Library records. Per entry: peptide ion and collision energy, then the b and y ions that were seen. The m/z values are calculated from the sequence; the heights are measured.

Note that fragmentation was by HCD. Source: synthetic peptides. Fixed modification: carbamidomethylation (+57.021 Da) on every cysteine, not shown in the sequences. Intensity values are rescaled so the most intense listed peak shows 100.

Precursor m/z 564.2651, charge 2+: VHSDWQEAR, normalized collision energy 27
175.119(2) y1
237.135(65) b2
246.156(10) y2
324.167(6) b3
375.199(2) y3
439.194(4) b4
503.257(3) y4
514.731(75) y8++
625.273(1) b5
689.337(12) y5
753.331(1) b6
804.363(12) y6
882.374(4) b7
891.396(100) y7
1028.454(2) y8

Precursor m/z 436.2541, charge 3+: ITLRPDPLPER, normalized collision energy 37
175.119(48) y1
201.111(3) y3++
215.139(9) b2
304.162(4) y2
348.706(2) b6++
401.214(59) y3
484.324(6) b4
490.270(2) y8++
514.298(4) y4
546.812(10) y9++
581.377(2) b5
597.336(25) y10++
611.351(100) y5
696.404(36) b6
726.378(1) y6
793.457(13) b7
823.431(9) y7

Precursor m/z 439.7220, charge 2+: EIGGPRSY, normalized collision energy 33
182.081(7) y1
243.134(2) b2
261.637(17) y4++
269.113(2) y2
290.148(5) y5++
318.659(2) y6++
425.214(4) y3
522.267(28) y4
579.289(11) y5
636.310(100) y6
749.394(2) y7

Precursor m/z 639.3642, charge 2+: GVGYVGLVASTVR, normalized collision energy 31
157.097(9) b2
175.119(4) y1
214.119(14) b3
274.187(1) y2
375.235(3) y3
377.182(26) b4
462.267(13) y4
476.250(6) b5
533.304(26) y5
632.373(31) y6
646.356(2) b7
745.457(12) y7
802.478(100) y8
901.547(49) y9
1064.610(2) y10
1121.631(14) y11

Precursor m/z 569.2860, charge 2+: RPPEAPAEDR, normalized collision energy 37
175.119(100) y1
254.161(11) b2
290.146(74) y2
324.677(5) b6++
419.188(1) y3
424.717(1) b8++
442.709(19) y8++
480.257(22) b4
491.235(44) y9++
551.294(24) b5
587.278(15) y5
648.346(1) b6
658.315(33) y6
719.383(18) b7
787.358(9) y7
848.426(40) b8
884.411(40) y8
963.453(50) b9
981.464(71) y9